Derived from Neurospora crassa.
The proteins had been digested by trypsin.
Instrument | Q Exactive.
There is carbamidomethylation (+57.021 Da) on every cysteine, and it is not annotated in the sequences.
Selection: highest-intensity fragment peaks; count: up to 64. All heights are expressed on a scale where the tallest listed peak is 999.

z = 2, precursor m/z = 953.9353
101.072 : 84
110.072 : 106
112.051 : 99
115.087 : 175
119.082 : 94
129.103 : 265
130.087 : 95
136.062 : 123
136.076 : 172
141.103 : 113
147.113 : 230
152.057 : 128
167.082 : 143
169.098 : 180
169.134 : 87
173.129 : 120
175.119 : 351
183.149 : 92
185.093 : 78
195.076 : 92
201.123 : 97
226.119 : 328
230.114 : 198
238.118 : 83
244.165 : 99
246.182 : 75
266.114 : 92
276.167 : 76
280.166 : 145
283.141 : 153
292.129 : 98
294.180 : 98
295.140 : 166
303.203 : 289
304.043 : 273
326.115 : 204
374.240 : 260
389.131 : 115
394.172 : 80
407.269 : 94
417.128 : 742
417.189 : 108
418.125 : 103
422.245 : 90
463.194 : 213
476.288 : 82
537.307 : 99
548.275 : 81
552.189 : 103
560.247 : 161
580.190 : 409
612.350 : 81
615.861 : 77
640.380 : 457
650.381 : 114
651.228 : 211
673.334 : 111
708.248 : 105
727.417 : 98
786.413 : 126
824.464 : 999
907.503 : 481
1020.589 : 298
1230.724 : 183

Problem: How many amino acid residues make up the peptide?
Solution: Number of residues: 17.

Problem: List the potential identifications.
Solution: EGPQS[Phospho]PLLT[Phospho]PSPGPLTR - confident

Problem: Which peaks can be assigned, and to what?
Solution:
y8 824.464
y9-H3PO4 907.503
y6 640.380
y1 175.119
y10-H3PO4 1020.589
y12-H3PO4 1230.724
int GPQ 283.141
y7 727.417
b3-H2O 266.114
imm(Q) 101.072
b4-H2O 394.172
y12-H3PO4^2 615.861
y2 276.167